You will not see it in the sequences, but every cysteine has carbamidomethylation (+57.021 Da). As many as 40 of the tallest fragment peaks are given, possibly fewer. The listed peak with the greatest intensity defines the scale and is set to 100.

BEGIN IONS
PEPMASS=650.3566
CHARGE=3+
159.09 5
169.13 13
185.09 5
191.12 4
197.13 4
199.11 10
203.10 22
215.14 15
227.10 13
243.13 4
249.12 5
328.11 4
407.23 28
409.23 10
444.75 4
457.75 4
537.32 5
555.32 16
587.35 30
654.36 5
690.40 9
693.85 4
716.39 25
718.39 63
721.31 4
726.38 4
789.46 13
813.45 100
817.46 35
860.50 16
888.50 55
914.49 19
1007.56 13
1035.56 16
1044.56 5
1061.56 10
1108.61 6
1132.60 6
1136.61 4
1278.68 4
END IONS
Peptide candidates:
1. RITPSYVAFTPEGERLI | 0.99
Formula: C89H141N23O26; Calculated monoisotopic mass: 1948.0418 Da; Mass error: +3.2 ppm; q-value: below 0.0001; Species: Mus musculus; Order not fixed by the main ion series: R1-S5, G13-I17
Peak annotations: [(185.09, "PS internal"), (197.13, "IT-H2O internal"), (199.11, "TP internal"), (215.14, "IT internal"), (227.10, "PE internal"), (249.12, "FT internal"), (407.23, "y7++"), (409.23, "b7++"), (444.75, "b8++"), (457.75, "y8++"), (537.32, "b5-H2O"), (555.32, "b5"), (587.35, "y5"), (690.40, "a6"), (716.39, "y6"), (718.39, "b6"), (789.46, "a7"), (813.45, "y7"), (817.46, "b7"), (860.50, "a8"), (888.50, "b8"), (914.49, "y8"), (1007.56, "a9"), (1035.56, "b9"), (1061.56, "y9"), (1108.61, "a10"), (1132.60, "y10"), (1136.61, "b10")]

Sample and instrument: MHC-II (I-Ab) complexes were immunoprecipitated with Y-3P antibody, acid-eluted and cleaned by SCX and C18 solid-phase extraction. Bacterial pellets were lysed in SDC and digested with Lys-C/trypsin. Nano-LC C18 reversed phase with positive-mode HCD DDA on a Q Exactive. The peptides were measured without protease digestion. The experiment used Q Exactive as its mass spectrometer.